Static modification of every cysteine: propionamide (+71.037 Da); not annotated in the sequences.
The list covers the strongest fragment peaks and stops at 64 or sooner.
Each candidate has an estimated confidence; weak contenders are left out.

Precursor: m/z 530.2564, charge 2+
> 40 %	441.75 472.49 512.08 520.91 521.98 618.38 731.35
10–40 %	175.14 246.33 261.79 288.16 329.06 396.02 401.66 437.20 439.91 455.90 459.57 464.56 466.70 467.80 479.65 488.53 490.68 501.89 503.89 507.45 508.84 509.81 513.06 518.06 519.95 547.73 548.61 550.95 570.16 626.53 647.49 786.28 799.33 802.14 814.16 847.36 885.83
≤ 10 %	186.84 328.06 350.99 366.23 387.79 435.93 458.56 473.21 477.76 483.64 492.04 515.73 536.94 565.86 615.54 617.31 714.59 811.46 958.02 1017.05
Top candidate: DAAALQDEAR
Est. probability: 0.99
Elemental formula: C42H70N14O18
Theoretical neutral mass: 1058.4993 Da
Intensity explained: 35%
Cleavages seen: 7 of 9
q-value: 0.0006
Protein's organism: Desulfovibrio falkowii
Measured neutral mass: 1058.498 Da
Order not fixed by the main ion series: D1-A2, D7-E8
Ion assignments: y1 175.14 | y2 246.33 | y5 618.38 | y6 731.35 | y6++ 366.23 | y7 802.14 | y7++ 401.66 | y8++ 437.20 | b4 329.06 | b6 570.16 | b8 814.16 | y4-NH3 or y9++ 473.21 | precursor-H2O++ 520.91

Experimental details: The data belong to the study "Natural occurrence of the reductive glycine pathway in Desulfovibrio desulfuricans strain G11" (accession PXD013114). The sample under study is from Desulfovibrio falkowii. Cell pellets sonicated; 10 µg protein on C18 Empore stage-tip, DTT reduction, alkylation, on-tip trypsin digestion; nanoLC (Magic C18AQ) with LTQ-Orbitrap XL, label-free. Experimental condition: strain: G11 (DSM 7057); material: cells; medium: heterotrophic (acetate/H2/CO2/sulphate); time: late exponential phase. The enzyme used for digestion was trypsin. MS/MS fragmentation: CID. Fragment masses are of low resolution, good to about 0.5 m/z.